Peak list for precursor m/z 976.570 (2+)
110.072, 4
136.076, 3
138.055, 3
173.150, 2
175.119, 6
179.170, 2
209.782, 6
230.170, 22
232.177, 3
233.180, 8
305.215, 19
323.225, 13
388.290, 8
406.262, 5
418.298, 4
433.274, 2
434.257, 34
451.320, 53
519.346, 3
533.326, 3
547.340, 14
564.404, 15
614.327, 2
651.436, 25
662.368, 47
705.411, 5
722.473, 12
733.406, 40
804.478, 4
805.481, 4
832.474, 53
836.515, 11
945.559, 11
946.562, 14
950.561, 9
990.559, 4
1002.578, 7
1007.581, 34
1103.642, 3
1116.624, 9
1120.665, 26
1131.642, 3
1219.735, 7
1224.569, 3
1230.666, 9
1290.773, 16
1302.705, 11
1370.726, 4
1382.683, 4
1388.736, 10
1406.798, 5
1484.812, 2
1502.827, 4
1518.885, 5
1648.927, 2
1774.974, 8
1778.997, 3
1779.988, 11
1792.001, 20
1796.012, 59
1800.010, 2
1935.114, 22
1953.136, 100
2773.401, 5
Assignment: (tmtpro)-EIDAVLGNNASLK(tmtpro)
How sure: near certain, 99%
Theoretical neutral mass: 1951.1235 Da
Intensity explained: 57%
Backbone bonds with an ion: 12 of 12
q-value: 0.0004
Fragment assignments: 451.32 = y1+; 564.40 = y2+; 651.44 = y3+; 722.47 = y4+; 836.52 = y5+; 950.56 = y6+; 1007.58 = y7+; 1120.67 = y8+; 1219.74 = y9+; 1290.77 = y10+; 1518.89 = y12+; 434.26 = b1+; 547.34 = b2+; 662.37 = b3+; 733.41 = b4+; 832.47 = b5+; 945.56 = b6+; 1002.58 = b7+; 1116.62 = b8+; 1230.67 = b9+; 1388.74 = b11+; 990.56 = y7-NH3+; 1103.64 = y8-NH3+; 1370.73 = b11-H2O+; 406.26 = a1+; 519.35 = a2+; 705.41 = a4+; 804.48 = a5+; 305.22 = intact tag; 805.48 = a5+ 13C

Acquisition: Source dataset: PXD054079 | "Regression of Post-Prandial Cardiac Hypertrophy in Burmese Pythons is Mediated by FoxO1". In terms of species, the sample is from Python bivittatus. Conditions of this sample: material: heart ventricle tissue; mixed: pooled feeding timepoints (TMT multiplex). Proteins were subjected to digestion with trypsin. These spectra were measured on Q Exactive HF-X. Fragment m/z values are singly charged equivalents where a charge could be assigned, and as recorded otherwise.